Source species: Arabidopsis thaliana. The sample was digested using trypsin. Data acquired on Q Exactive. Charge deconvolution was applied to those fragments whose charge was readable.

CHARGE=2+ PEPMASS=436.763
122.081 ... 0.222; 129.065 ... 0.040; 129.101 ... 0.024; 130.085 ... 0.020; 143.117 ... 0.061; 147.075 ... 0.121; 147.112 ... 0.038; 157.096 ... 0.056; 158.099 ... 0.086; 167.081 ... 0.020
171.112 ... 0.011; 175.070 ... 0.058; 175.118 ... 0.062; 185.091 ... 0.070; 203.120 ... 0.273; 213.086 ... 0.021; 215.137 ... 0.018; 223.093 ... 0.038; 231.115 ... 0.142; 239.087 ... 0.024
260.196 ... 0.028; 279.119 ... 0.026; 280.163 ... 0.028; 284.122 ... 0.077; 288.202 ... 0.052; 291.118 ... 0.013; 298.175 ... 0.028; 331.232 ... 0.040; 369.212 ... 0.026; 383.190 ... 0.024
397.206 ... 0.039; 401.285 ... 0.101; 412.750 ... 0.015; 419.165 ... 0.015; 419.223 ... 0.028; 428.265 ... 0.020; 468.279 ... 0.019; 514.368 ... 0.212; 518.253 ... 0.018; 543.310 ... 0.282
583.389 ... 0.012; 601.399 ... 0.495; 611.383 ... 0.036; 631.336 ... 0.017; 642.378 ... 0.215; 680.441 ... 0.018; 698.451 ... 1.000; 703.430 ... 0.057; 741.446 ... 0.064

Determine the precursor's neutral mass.
That works out to 871.511 Da: (m/z − 1.00728) × 2.

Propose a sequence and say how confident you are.
SSPSLLLR - 99%

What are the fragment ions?
147.075: a2
157.096: int. SP-CO
167.081: int. SP-H2O
175.070: b2
175.118: y1
185.091: int. SP
280.163: int. PSL-H2O
288.202: y2
298.175: int. PSL
401.285: y3
514.368: y4
583.389: y5-H2O
601.399: y5
680.441: y6-H2O
698.451: y6

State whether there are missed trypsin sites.
Zero.

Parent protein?
Sucrose-phosphate synthase 1 (SPS1, Q94BT0), residues 26 to 33.

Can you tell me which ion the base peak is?
Identity of m/z 698.451: y6 - the last 6 residues (PSLLLR), charge 1+.